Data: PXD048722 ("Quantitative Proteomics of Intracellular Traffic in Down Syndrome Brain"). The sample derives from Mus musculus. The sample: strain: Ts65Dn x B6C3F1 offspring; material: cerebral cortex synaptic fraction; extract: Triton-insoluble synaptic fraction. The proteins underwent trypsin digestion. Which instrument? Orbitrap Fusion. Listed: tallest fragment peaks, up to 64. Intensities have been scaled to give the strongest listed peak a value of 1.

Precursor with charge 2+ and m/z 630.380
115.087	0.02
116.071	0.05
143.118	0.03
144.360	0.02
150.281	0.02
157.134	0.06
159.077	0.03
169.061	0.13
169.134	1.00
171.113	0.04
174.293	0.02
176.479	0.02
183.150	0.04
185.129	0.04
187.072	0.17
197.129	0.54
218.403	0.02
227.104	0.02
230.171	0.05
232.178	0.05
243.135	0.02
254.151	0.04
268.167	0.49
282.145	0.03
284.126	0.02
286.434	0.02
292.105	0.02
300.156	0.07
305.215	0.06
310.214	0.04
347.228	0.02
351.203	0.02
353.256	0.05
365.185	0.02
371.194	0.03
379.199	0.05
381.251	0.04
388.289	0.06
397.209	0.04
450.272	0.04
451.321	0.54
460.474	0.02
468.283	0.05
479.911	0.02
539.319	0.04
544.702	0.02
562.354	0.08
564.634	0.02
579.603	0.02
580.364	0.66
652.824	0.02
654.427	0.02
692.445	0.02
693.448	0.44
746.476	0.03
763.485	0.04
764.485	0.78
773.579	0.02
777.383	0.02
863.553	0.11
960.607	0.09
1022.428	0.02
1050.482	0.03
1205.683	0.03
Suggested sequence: EGLPVALEK[+304.2071] (near certain)
Modifications: a TMTpro tag on K9
Molecular formula: C51[13C]7H99N11[15N]2O17
Explained intensity: 83%
Bonds covered: 7 of 8
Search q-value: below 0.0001
Protein's organism: Mus musculus
Order taken from the database: E1-G2
Peak identities:
m/z 143.118: int GL-CO
m/z 157.134: int AL-CO
m/z 159.077: a2
m/z 169.061: b2-H2O
m/z 169.134: int PV-CO
m/z 171.113: int GL
m/z 185.129: int AL
m/z 187.072: b2
m/z 197.129: int PV
m/z 243.135: int LE
m/z 268.167: int GLP
m/z 282.145: b3-H2O
m/z 300.156: b3
m/z 305.215: cleaved tag
m/z 310.214: int LPV
m/z 379.199: b4-H2O
m/z 381.251: int LPVA
m/z 397.209: b4
m/z 451.321: y1
m/z 562.354: y2-H2O
m/z 580.364: y2
m/z 693.448: y3
m/z 746.476: y4-H2O
m/z 764.485: y4
m/z 863.553: y5
m/z 960.607: y6